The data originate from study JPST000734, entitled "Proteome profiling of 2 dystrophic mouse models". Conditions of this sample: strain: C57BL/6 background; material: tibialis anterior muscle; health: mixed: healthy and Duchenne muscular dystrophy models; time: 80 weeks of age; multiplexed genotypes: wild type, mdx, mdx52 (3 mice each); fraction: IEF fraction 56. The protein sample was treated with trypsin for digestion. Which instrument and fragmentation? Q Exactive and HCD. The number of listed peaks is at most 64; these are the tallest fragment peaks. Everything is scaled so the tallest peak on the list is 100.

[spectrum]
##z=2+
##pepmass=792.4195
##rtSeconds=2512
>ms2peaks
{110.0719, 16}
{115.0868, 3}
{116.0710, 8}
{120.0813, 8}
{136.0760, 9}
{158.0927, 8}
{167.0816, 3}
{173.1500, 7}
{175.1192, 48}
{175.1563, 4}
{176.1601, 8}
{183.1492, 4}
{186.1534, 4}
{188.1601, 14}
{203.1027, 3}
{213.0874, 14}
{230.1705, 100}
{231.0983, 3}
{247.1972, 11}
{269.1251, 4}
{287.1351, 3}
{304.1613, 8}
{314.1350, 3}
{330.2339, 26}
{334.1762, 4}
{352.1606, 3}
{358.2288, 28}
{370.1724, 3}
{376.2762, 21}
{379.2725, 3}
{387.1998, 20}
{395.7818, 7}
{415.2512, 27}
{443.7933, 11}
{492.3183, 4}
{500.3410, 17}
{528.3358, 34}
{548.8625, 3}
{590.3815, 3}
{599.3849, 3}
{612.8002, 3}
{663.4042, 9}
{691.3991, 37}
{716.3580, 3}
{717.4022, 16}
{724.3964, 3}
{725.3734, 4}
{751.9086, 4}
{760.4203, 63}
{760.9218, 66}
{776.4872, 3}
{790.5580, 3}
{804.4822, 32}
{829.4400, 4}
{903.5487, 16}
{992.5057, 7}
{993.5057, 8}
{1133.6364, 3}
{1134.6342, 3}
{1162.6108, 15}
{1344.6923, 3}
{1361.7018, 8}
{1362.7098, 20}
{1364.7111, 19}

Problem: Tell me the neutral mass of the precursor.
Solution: The m/z less the proton mass (1.00728), all multiplied by 2, is 1582.824 Da.

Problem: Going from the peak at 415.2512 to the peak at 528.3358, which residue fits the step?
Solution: It works out to 113.0846, which fits leucine or isoleucine (L/I) (residue mass 113.0841).

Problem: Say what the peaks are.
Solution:
175.1192 y1
304.1613 y2
358.2288 b1
415.2512 b2
528.3358 b3
691.3991 b4
804.4822 b5
903.5487 b6
1133.6364 b8
158.0927 y1-NH3
287.1351 y2-NH3
387.1998 y3-CH4SO
716.3580 y6-CH4SO
829.4400 y7-CH4SO
992.5057 y8-CH4SO
1162.6108 y10-CH4SO
330.2339 a1
500.3410 a3
663.4042 a4
776.4872 a5
760.4203 prec-CH4SO²⁺
334.1762 int GLY
136.0760 Imm-Y
230.1705 cleaved tag
760.9218 prec-CH4SO²⁺+i
993.5057 y8-CH4SO+i
1134.6342 b8+i

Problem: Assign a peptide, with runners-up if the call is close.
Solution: (+229.16)-QGLYLVTEM(+15.99)ER
Probability: 0.99